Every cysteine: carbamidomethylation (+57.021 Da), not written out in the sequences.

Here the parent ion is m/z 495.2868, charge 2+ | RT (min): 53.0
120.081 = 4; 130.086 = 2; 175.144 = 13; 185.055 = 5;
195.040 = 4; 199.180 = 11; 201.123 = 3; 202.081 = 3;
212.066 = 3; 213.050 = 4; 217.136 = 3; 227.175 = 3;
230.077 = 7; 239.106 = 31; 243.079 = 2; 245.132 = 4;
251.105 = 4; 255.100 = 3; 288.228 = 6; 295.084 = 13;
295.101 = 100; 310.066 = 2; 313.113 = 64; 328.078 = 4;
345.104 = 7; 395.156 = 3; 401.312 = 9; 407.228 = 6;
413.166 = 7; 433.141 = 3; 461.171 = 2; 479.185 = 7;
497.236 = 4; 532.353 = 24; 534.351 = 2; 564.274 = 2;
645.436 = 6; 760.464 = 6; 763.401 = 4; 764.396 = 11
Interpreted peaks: nothing assigned
Peptide call: no confident match

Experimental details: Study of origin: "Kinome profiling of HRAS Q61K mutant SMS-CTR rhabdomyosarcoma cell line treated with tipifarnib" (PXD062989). The sample material stems from Homo sapiens. Conditions of this sample: strain: SMS-CTR; material: rhabdomyosarcoma cell line; genotype: HRAS Q61K mutant; extract: multiplexed kinase inhibitor bead enrichment. Proteins were proteolysed with trypsin. Instrument: Q Exactive HF; fragmentation: HCD.